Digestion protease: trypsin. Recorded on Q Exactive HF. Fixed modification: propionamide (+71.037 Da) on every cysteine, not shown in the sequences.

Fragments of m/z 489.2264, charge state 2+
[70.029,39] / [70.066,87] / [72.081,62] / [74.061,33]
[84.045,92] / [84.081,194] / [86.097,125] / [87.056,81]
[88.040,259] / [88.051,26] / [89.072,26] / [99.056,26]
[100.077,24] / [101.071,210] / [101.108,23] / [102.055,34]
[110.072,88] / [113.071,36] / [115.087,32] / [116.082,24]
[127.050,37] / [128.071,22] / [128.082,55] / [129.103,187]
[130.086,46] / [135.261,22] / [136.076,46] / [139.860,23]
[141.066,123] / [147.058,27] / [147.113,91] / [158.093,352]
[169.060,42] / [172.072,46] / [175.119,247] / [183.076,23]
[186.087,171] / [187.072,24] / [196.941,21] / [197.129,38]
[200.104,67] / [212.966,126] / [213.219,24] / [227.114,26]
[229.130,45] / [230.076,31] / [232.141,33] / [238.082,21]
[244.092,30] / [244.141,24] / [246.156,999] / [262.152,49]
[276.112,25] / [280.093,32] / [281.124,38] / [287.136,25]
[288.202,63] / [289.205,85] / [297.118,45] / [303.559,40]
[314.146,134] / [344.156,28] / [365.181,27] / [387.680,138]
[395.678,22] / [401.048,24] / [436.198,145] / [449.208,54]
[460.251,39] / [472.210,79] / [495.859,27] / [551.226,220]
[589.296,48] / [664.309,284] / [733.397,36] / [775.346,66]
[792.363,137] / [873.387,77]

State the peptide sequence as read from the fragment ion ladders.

Converting the precursor at m/z 489.2264 (2+) to neutral mass gives 976.438 Da.

y ladder as read from the C-terminus, with water plus a proton (19.018) as the base:
y1 175.119: +156.101 = R
y2 262.152: +87.033 = S
y3 436.198: +174.046 = C(+71.04)
y4 551.226: +115.028 = D
y5 664.309: +113.083 = L/I
y6 792.363: +128.054 = Q
Delta (MH+ - last y): 185.08 = a mass that would fit A + N, or G + Q

b ions in order from the N-terminus, measured from a proton (1.007):
b2 186.087: +185.080 = a mass that would fit A + N, or G + Q
b3 314.146: +128.059 = Q

Together the steps give [gap 185.080]QLDCSR, with each open stretch written as its mass. L = Leu or Ile.

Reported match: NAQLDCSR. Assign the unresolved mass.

Gap 185.080 -> NA (185.080)
Total: 976.440 Da calculated, 976.438 Da from the precursor.

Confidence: 0.99
Marked peaks:
84.045,immonium Q-NH3
86.097,immonium L/I
87.056,a1
88.040,immonium D
101.071,immonium Q
158.093,a2
169.060,b2-NH3
175.119,y1
186.087,b2
244.141,y2-H2O
262.152,y2
276.112,y4^2+
297.118,b3-NH3
314.146,b3
387.680,y6-H2O^2+
436.198,y3
551.226,y4
664.309,y5
775.346,y6-NH3
792.363,y6